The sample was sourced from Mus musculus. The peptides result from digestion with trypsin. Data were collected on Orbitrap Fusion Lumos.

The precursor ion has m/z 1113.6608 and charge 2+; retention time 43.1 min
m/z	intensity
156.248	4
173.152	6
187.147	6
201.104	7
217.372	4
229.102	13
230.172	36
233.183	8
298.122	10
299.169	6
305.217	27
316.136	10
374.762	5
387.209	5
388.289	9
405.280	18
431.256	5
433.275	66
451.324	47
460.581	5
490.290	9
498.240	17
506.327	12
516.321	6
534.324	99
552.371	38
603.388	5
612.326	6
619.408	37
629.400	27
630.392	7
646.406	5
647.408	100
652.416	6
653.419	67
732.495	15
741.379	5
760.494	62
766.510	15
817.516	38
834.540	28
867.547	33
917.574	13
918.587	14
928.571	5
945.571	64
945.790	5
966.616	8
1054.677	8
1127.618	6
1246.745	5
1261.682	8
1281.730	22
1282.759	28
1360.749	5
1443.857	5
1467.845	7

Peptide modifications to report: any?
Yes; a TMTpro tag on the N-terminus and a TMTpro tag on K15.

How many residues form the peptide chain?
15 residues.

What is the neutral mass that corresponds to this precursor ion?
Subtract 1.00728 from the m/z and multiply the result by 2: 2225.307 Da.

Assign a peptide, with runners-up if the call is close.
(tmtpro)-QTIIGQPMSVTITTK(tmtpro), very high, 99%

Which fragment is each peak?
647.408 -> b3 | 534.324 -> b2 | 653.419 -> y3 | 433.275 -> b1 | 945.571 -> b6 | 760.494 -> b4 | 451.324 -> y1 | 552.371 -> y2 | 817.516 -> b5 | 619.408 -> a3 | 867.547 -> y5 | 305.217 -> intact tag | 629.400 -> b3-H2O | 405.280 -> a1 | 732.495 -> a4 | 766.510 -> y4 | 917.574 -> a6 | 229.102 -> int(PM) | 506.327 -> a2 | 316.136 -> int(PMS) | 298.122 -> int(PMS-H2O) | 966.616 -> y6

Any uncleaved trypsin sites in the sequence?
The peptide contains none.

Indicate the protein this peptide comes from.
Tripartite motif-containing protein 2 (Trim2, Q9ESN6), residues 337 to 351; it is shared, with other genes numbering 1.